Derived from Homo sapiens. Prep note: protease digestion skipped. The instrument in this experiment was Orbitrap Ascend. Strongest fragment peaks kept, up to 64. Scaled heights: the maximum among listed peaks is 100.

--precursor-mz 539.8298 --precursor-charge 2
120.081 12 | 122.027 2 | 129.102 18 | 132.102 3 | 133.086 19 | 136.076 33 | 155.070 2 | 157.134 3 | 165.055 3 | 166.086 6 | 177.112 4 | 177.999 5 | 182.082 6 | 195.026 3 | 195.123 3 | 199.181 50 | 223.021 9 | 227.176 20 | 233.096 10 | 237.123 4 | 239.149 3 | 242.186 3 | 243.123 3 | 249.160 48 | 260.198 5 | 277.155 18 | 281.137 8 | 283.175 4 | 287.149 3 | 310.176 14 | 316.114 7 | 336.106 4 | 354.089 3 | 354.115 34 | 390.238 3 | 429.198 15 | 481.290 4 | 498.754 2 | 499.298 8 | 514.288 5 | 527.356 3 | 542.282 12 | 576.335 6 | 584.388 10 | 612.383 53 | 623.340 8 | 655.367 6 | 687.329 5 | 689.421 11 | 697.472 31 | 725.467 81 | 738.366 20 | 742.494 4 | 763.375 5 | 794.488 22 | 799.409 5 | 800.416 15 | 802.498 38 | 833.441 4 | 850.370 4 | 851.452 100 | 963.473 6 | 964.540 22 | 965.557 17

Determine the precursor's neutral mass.
1077.645 Da, calculated as (m/z − 1.00728) × 2.

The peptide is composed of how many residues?
It has 9 residues.

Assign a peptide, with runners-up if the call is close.
* LYLLNTTKL, almost certain

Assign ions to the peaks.
y1+	132.102
y2+	260.198
y5+	576.335
y6+	689.421
y7+	802.498
y8+	965.557
b2+	277.155
b3+	390.238
y2-H2O+	242.186
a2+	249.160
imm(Y)	136.076

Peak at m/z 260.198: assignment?
The ion y2+ accounts for m/z 260.198: the last 2 residues (KL), charge 1+.

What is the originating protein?
DNA mismatch repair protein Mlh1 (MLH1, P40692), residues 547 to 555.